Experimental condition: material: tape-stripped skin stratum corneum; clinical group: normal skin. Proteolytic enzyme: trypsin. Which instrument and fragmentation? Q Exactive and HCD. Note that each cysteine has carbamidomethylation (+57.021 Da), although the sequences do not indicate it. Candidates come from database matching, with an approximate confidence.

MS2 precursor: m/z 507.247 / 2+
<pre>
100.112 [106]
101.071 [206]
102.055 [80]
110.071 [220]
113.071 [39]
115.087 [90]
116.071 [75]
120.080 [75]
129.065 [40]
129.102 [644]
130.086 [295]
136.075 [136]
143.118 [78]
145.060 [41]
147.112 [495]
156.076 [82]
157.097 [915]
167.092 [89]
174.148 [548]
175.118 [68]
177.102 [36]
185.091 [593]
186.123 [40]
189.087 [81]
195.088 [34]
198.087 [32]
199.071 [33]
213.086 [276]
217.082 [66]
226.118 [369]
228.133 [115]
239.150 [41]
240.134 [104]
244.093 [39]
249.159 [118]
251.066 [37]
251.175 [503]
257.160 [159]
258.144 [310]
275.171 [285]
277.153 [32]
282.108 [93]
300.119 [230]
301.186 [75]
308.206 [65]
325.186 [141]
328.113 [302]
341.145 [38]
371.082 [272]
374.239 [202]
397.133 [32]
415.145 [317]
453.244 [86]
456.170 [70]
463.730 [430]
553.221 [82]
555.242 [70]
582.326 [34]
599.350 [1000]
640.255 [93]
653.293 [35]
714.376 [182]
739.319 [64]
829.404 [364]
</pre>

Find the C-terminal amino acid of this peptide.
Lysine, symbol K.

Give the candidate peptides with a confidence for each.
1. SPDDPQVQK - 99%

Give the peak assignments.
147.112 = y1, 275.171 = y2, 374.239 = y3, 599.350 = y5, 714.376 = y6, 829.404 = y7, 463.730 = y8²⁺, 185.091 = b2, 300.119 = b3, 415.145 = b4, 640.255 = b6, 739.319 = b7, 129.102 = y1-H2O, 130.086 = y1-NH3, 257.160 = y2-H2O, 258.144 = y2-NH3, 582.326 = y5-NH3, 282.108 = b3-H2O, 397.133 = b4-H2O, 157.097 = a2, 213.086 = PD internal, 226.118 = PQ internal, 228.133 = QV internal, 325.186 = PQV internal, 328.113 = PDD internal, 341.145 = DPQ internal, 453.244 = PQVQ internal, 456.170 = DDPQ internal, 553.221 = PDDPQ internal, 101.071 = immonium Q

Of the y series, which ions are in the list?
y1, y2, y3, y5, y6, y7 and y8.